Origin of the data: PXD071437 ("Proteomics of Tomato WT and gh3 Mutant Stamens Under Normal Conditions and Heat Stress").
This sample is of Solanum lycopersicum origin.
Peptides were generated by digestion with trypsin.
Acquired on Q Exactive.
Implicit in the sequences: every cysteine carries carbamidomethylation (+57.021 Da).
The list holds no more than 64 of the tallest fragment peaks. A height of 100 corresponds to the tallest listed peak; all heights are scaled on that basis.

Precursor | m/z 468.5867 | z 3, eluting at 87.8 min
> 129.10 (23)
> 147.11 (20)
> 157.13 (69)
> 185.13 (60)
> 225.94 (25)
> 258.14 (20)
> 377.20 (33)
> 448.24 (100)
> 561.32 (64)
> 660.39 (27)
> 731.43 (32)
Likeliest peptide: ALMDEIAVIATEK [0.99]
Modified residues: none; Matched intensity: 95%; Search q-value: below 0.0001; Protein: Phosphoenolpyruvate carboxylase (A0A3Q7IBX1); Position in protein: 709-721; Measured neutral mass: 1402.738 Da; Order taken from the database: A1-L2, M3-I6, T11-E12
What each peak is: 448.24 y(4), 157.13 a(2), 561.32 y(5), 185.13 b(2), 377.20 y(3), 731.43 y(7), 660.39 y(6), 129.10 y(1)-H2O, 147.11 y(1), 258.14 y(2)-H2O